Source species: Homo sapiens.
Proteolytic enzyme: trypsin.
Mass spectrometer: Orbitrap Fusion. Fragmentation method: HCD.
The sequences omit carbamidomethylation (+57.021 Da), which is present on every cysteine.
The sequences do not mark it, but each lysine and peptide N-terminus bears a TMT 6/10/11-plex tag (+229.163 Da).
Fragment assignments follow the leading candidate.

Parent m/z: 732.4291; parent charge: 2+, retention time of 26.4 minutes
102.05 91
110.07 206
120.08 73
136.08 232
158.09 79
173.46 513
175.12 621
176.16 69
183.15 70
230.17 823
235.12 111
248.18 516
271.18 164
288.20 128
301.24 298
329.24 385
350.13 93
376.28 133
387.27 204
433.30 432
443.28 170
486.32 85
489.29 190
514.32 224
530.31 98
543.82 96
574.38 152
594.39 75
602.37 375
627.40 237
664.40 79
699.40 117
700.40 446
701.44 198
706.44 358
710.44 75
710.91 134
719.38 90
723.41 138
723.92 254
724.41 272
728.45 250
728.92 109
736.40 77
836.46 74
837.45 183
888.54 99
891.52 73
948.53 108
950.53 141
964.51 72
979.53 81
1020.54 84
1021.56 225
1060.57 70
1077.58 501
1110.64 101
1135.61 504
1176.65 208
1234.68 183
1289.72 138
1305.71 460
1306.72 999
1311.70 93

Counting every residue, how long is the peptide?
11 residues.

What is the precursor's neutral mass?
1462.844 Da, found by subtracting 1.00728 from the m/z and multiplying the difference by 2.

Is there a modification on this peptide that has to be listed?
No, nothing to report.

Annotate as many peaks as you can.
230.17 tag ion, 175.12 y1, 1135.61 y10, 1077.58 b8, 329.24 b1, 301.24 a1, 723.92 parent-NH3++, 728.45 b5, 627.40 b4, 136.08 Imm-Y, 1021.56 y9, 514.32 b3, 1176.65 b9, 387.27 y3, 837.45 y7, 443.28 b2, 271.18 y2-NH3, 950.53 y8, 723.41 parent-H2O++, 1289.72 b10, 288.20 y2, 948.53 b7, 350.13 YGE internal, 102.05 Imm-E, 719.38 y6-NH3, 486.32 a3, 158.09 y1-NH3, 736.40 y6, 710.44 b5-H2O, 891.52 b6

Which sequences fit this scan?
VNALTYGEVLR
Estimated probability: 0.90

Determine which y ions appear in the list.
y1, y2, y3, y6, y7, y8, y9 and y10.

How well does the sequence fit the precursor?
That is an error of +6.1 ppm, since the calculated m/z is 732.4246.